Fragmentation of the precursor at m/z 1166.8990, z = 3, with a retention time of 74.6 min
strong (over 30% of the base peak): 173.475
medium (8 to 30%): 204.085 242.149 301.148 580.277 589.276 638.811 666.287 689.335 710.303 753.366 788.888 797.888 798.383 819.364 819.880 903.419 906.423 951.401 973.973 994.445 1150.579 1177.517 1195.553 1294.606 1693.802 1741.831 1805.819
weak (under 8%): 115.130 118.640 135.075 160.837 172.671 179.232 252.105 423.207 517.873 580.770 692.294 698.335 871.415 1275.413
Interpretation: NHLESEPVSTTVTQAVPAPTNLNFGEVGADTM[Oxidation]R
Estimated confidence: highly likely
Elemental formula: C148H236N42O54S | Theoretical neutral mass: 3497.6733 Da | Mass error: +0.5 ppm | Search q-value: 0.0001 | Source protein: Fibronectin (ROHU_018088, A0A498NCX8) | Neutral mass: 3497.675 Da | Order not shown by the fragments: N1-H2, L3-E6, P7-V8, S9-T11, Q14-A15, P17-A18, P19-F24, G25-V27, G28-D30, T31-R33
Annotation: 252.105 b(2) | 301.148 int(TQA) | 423.207 y(3) | 589.276 b(11)-H2O(2+) | 638.811 b(12)-H2O(2+) | 666.287 y(6) | 689.335 b(13)-H2O(2+) | 692.294 b(6)-H2O | 698.335 b(13)(2+) | 710.303 b(6) | 753.366 b(14)-H2O(2+) | 788.888 b(15)-H2O(2+) | 797.888 b(15)(2+) | 798.383 b(15)(2+) M+1 | 819.364 y(15)(2+) | 871.415 y(17)-CH4SO(2+) | 903.419 y(17)(2+) | 906.423 b(8) | 951.401 y(9) | 1177.517 b(11)-H2O | 1195.553 b(11) | 1294.606 b(12) | 1693.802 b(16) | 1741.831 y(17)-CH4SO | 1805.819 y(17)

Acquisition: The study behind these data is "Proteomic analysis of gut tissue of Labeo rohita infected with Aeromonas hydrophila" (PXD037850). The sample comes from Labeo rohita. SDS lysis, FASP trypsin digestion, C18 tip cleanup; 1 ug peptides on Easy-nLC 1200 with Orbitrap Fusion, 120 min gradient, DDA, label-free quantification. Sample conditions: material: intestine tissue; treatment: vehicle (PBS injection); time: 48 hours post infection. The digestion used trypsin. Instrument used: Orbitrap Fusion. Fragmentation used: HCD.